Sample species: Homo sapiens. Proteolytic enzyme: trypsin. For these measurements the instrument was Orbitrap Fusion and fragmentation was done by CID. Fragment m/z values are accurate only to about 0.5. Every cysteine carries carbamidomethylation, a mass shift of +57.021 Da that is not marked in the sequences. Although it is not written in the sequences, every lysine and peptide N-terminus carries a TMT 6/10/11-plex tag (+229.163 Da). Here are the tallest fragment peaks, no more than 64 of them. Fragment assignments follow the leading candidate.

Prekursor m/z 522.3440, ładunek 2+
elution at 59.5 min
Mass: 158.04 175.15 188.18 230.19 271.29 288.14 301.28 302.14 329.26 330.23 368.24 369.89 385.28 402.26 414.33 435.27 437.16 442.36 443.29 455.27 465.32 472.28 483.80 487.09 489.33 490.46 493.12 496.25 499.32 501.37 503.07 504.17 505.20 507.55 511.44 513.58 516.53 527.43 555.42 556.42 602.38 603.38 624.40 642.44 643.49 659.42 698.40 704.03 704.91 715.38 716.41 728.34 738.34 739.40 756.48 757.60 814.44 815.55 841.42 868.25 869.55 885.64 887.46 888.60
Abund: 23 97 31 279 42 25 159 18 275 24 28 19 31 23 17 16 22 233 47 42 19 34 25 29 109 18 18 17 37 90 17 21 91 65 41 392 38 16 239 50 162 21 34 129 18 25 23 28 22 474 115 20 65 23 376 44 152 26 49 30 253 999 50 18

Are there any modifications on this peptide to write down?
Nope.

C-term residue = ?
Arginine, R.

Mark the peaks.
158.04 [y(1)-NH3] | 175.15 [y(1)] | 288.14 [y(2)] | 301.28 [a(1)] | 329.26 [b(1)] | 385.28 [y(3)-NH3] | 402.26 [y(3)] | 414.33 [a(2)] | 442.36 [b(2)] | 443.29 [b(2) iso1] | 472.28 [y(4)-NH3] | 489.33 [y(4)] | 490.46 [y(4) iso1] | 513.58 [prec-H2O 2+] | 527.43 [a(3)] | 555.42 [b(3)] | 556.42 [b(3) iso1] | 602.38 [y(5)] | 603.38 [y(5) iso1] | 624.40 [b(4)-H2O] | 642.44 [b(4)] | 643.49 [b(4) iso1] | 698.40 [y(6)-NH3] | 715.38 [y(6)] | 716.41 [y(6) iso1] | 756.48 [b(5)] | 757.60 [b(5) iso1] | 869.55 [b(6)]

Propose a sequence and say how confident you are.
1) VLISNLR (99%)

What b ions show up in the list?
b1, b2, b3, b4, b5 and b6.